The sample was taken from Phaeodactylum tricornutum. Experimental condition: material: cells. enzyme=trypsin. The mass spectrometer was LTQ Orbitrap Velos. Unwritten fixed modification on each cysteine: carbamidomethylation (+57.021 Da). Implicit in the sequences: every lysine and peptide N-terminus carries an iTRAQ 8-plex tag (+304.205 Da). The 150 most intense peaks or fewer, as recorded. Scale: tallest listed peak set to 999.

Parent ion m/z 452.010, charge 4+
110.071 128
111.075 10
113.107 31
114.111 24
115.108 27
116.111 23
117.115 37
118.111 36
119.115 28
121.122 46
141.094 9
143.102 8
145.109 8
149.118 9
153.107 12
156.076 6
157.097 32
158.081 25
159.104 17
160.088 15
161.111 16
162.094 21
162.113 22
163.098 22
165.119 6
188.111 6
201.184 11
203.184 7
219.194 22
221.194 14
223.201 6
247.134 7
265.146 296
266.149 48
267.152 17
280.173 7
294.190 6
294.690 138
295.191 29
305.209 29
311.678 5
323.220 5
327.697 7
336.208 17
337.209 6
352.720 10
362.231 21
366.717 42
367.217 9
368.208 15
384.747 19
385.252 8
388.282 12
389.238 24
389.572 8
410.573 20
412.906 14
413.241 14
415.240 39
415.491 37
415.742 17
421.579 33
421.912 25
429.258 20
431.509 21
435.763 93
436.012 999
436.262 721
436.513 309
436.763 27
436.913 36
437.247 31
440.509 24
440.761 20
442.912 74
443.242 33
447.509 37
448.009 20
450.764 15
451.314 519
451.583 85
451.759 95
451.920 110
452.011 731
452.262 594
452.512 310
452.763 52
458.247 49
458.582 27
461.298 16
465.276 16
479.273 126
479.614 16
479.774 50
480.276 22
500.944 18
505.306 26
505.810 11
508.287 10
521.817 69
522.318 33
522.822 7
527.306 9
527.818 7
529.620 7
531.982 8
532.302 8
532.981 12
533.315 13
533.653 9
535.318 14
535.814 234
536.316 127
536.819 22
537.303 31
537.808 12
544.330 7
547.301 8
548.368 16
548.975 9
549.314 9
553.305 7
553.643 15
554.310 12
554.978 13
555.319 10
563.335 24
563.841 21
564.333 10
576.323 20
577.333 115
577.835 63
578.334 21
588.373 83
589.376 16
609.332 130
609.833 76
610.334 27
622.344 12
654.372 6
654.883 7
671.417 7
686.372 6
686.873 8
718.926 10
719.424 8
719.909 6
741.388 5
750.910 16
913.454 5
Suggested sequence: GVDRPGALM(ox)HK
ID confidence: 99%
Formula: C64[13C]14H133N23[15N]2O21S
Matched intensity: 66%
Bonds covered: 8 of 10
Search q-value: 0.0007
Protein's organism: Phaeodactylum tricornutum
Observed mass: 1804.011 Da
Order taken from the database: G6-A7, H10-K11
Marked peaks: prec-CH4SO++++ 436.012, prec++++ 452.011, prec-CH4SO++++ M+1 436.262, prec++++ M+1 452.262, prec++++ M+2 452.512, prec-CH4SO++++ M+2 436.513, b8++ 535.814, y2++ 294.690, b9++ 609.332, imm. H 110.071, b8++ M+1 536.316, b7++ 479.273, y2 588.373, b9++ M+1 609.833, prec++++ M+3 452.763, b7++ M+1 479.774, tag reporter 121.122, b4++ 366.717, b5++ 415.240, prec-H2O++++ 447.509, tag reporter 117.115, tag reporter 118.111, tag reporter 113.107, y7++ 537.303, whole tag 305.209, y2++ M+1 295.191, tag reporter 119.115, prec-CH4SO++++ M+3 436.763, b9++ M+2 610.334, tag reporter 115.108, y7-CH4SO++ 505.306, tag reporter 114.111, tag reporter 116.111, b7++ M+2 480.276, b8++ M+2 536.819, b1 362.231, b3 576.323, y8+++ 410.573, b5++ M+1 415.742, y3-CH4SO++ 336.208, y2 M+1 589.376, b2 461.298, y3++ 368.208, y7++ M+1 537.808, y7-CH4SO++ M+1 505.810, imm. H M+1 111.075, b4++ M+1 367.217, b8-NH3++ 527.306